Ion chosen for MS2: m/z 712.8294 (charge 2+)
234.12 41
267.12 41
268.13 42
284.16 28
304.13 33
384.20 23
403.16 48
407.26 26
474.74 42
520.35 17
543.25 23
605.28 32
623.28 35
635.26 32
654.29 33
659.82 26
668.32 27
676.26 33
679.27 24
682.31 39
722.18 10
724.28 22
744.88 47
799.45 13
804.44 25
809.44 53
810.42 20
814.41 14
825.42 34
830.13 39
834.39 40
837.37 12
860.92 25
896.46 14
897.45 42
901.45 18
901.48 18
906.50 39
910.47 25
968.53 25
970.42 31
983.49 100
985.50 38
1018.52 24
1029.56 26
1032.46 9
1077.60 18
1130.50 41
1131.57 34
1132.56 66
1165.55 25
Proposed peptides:
1. YMFSSEC(+57.02)LLFK, high
Precursor error: -5.2 ppm
Matched intensity: 16%
Bonds covered: 5 of 10
Observed mass: 1423.644 Da
Order taken from the database: Y1-F3, E6-C7, L9-K11
Interpreted peaks: a_2 at 267.12, y_3 at 407.26, y_4 at 520.35, y_6 at 809.44, y_7 at 896.46, y_8 at 983.49

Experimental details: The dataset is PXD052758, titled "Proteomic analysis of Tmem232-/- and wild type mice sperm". Species: Mus musculus. Digest: trypsin. The instrument in this experiment was timsTOF Pro. Peaks come from MaxQuant's processed lists, in which most multiply charged fragments are given as 1+.